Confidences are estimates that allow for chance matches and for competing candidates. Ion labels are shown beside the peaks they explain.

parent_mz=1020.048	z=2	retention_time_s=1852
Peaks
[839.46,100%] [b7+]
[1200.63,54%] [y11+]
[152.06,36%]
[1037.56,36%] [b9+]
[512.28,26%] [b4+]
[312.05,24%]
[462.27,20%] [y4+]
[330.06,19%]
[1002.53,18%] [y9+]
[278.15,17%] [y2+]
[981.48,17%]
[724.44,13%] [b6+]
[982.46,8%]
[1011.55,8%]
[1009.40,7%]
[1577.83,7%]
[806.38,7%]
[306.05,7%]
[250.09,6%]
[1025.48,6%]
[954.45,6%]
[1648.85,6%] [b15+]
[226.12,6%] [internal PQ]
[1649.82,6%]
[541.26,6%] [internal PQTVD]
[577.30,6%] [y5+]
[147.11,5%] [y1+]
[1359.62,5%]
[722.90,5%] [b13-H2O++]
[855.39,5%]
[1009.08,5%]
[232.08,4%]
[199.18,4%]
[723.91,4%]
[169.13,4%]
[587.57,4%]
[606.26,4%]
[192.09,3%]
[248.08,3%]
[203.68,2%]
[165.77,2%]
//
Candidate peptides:
* [Formyl]-RVLDIVDPTPQTVDALMK (80%)
* another sequence or form (20%)

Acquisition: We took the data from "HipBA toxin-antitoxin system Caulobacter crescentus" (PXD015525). The sample comes from Caulobacter vibrioides NA1000. Proteins were proteolysed with trypsin. Mass spectrometer: Q Exactive. Fragmentation method: HCD.